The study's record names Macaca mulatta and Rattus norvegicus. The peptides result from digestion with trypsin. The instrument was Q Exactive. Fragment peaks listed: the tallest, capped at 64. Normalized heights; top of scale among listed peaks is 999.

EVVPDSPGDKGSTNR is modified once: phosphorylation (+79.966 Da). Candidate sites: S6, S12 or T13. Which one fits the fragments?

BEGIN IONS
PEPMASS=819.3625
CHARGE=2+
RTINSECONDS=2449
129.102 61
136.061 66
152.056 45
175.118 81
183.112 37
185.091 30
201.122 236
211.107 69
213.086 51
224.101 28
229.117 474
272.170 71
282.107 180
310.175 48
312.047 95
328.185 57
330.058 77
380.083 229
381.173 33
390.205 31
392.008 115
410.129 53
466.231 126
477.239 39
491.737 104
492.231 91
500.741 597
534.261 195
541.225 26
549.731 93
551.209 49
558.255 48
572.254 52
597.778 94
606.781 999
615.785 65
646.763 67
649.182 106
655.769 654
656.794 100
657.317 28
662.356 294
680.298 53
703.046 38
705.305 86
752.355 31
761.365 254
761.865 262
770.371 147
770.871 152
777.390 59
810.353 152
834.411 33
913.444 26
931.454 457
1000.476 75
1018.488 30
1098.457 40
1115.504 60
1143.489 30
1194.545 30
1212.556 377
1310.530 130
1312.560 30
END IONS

The modification resides on S6; written in full, EVVPDS[Phospho]PGDKGSTNR. Checked against y5 at 534.261, y6 at 662.356 and y9 at 931.454: S6 fits, no fit for S12. Judged by y5 at 534.261, y6 at 662.356 and y9 at 931.454, the fit is to S6 and not to T13.

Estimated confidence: firm, 99%
Peak identities: {"175.118": "y1", "185.091": "internal-PD-CO", "201.122": "a2", "211.107": "b2-H2O", "213.086": "internal-PD", "229.117": "b2", "310.175": "b3-H2O", "328.185": "b3", "380.083": "internal-PDS[Phospho]", "390.205": "y3", "466.231": "y9 2+", "477.239": "y4", "500.741": "y10-H3PO4 2+", "534.261": "y5", "549.731": "y10 2+", "558.255": "y11-H3PO4 2+", "606.781": "y12-H3PO4 2+", "646.763": "y12-H2O 2+", "649.182": "internal-PDS[Phospho]PGD", "655.769": "y12 2+", "662.356": "y6", "705.305": "y13 2+", "770.371": "prec-H3PO4 2+", "770.871": "prec-H3PO4 2+ isotope", "810.353": "prec-H2O 2+", "834.411": "y8", "913.444": "y9-H2O", "931.454": "y9", "1000.476": "y10-H3PO4", "1098.457": "y10", "1115.504": "y11-H3PO4", "1212.556": "y12-H3PO4", "1310.530": "y12"}